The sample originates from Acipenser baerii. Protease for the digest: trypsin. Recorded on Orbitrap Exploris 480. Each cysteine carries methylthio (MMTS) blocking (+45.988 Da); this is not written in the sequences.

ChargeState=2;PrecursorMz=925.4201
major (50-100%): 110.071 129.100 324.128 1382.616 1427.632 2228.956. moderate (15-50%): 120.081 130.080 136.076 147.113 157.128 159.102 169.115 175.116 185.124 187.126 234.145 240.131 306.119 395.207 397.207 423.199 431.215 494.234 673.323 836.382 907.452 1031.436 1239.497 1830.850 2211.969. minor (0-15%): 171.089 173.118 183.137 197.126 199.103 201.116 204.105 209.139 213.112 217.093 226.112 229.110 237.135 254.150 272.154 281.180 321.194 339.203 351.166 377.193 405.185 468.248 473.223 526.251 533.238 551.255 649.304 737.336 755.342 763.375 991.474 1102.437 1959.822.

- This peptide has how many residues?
  17 amino acid residues.

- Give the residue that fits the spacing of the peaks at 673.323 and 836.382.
  Measured gap 163.059 versus residue mass 163.063: a match to tyrosine (Y).

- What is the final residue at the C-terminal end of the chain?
  It is lysine (K).

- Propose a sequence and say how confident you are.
  - EGHVAGFGMGAYFEYSK (prob. 0.99)

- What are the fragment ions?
  y1+ 147.113
y2+ 234.145
y3+ 397.207
y4+ 526.251
y5+ 673.323
y6+ 836.382
y13+ 1427.632
b3+ 324.128
b4+ 423.199
b5+ 494.234
b6+ 551.255
b8+ 755.342
b3-H2O+ 306.119
b4-H2O+ 405.185
b6-H2O+ 533.238
b8-H2O+ 737.336
int HV-CO 209.139
int HV 237.135
Imm-H 110.071
Imm-F 120.081
Imm-Y 136.076

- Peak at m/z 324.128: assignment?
  You are looking at b3+ at m/z 324.128, which corresponds to the first 3 residues (EGH), charge 1+.